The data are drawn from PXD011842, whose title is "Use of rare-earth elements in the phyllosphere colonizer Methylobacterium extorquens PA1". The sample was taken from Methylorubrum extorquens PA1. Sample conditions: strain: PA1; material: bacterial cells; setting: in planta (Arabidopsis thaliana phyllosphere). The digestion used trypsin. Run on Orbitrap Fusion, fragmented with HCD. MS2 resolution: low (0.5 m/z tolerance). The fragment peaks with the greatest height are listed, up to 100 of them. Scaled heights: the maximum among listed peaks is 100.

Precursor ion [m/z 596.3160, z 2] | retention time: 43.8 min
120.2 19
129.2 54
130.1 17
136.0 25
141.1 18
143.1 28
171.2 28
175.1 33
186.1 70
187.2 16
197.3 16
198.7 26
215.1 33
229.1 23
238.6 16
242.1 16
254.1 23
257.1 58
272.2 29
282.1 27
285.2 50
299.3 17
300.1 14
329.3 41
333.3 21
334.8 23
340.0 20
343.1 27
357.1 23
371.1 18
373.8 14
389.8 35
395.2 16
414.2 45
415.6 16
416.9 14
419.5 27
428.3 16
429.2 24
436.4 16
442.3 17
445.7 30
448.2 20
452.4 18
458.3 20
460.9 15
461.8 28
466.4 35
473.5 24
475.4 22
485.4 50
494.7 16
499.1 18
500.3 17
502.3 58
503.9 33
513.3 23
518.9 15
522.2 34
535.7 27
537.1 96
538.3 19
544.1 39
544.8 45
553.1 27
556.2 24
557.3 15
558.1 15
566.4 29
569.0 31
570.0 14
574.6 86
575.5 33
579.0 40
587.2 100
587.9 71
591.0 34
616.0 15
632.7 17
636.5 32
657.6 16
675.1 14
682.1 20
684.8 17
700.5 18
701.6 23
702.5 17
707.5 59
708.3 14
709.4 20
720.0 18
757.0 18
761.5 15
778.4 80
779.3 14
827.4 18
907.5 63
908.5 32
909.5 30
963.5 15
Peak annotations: {"175.1": "y1", "272.2": "y2", "329.3": "y3", "466.4": "y4", "636.5": "y6", "707.5": "y7", "778.4": "y8", "389.8": "y8^2", "907.5": "y9", "503.9": "y10^2", "186.1": "b2", "285.2": "b3", "414.2": "b4", "485.4": "b5", "448.2": "y4-18", "257.1": "a3", "587.2": "p-18^2", "708.3": "y7 13C", "779.3": "y8 13C", "908.5": "y9 13C"}
ID: [Carbamyl]-AAVEAAVAHGPR
Confidence: strong, 85%
Elemental formula: C50H82N18O16 | Theoretical neutral mass: 1190.6156 Da | Error: +1.5 ppm | Backbone bonds with an ion: 9 of 11 | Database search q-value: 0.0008 | Source protein: SAM-dependent methyltransferase (BK022_17430, A0A1S1P4Z0) | Protein positions: 41-52 | Protein's organism: Methylorubrum extorquens | Stretches of unproven order: A1-A2, V7-A8